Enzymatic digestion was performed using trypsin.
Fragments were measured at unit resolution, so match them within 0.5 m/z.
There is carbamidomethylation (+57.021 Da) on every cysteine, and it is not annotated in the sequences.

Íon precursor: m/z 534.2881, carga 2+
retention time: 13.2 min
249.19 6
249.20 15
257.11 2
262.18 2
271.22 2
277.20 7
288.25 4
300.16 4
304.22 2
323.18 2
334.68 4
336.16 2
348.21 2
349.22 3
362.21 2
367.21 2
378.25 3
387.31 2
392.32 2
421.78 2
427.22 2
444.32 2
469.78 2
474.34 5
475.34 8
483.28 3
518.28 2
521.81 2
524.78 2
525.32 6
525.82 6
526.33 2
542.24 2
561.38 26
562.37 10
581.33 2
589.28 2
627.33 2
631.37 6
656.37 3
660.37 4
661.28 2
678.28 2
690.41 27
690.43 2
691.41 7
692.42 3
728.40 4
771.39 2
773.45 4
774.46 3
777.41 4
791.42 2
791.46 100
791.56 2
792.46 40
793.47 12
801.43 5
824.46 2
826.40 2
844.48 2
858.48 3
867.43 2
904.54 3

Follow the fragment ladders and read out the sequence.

The neutral mass of the precursor (m/z 534.2881, 2+) is 1066.562 Da.

y ladder as read from the C-terminus, with water plus a proton (19.018) as the base:
y2 288.25: +269.23 = perhaps L/I + R (order unknown)
y3 387.31: +99.06 = V
y4 474.34: +87.03 = S
y5 561.38: +87.04 = S
y6 690.41: +129.03 = E
y7 791.46: +101.05 = T
y8 904.54: +113.08 = L/I
From the last y ion to the intact peptide (MH+): 163.03 = Y

The b ladder begins at 1.007 (a proton) and is read from the N-terminus:
b2 277.20: +276.19 = perhaps E + F, or E + M(+15.99), or L/I + Y (order unknown)
b3 378.25: +101.05 = T

So far the sequence reads YLTESSV<269.23>, with masses in place of the unread parts. Mass does not tell L from I, so L stands for either.

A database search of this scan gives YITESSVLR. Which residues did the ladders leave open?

269.23 = LR (calculated 269.185)
Total: 1066.566 Da calculated, 1066.562 Da from the precursor.

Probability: 99%
Labelled peaks:
y7 791.46
y6 690.41
y5 561.38
a2 249.20
y5 M+1 562.37
b2 277.20
y4 474.34
y7-H2O 773.45
y2 288.25
y8 904.54
b3 378.25
y3 387.31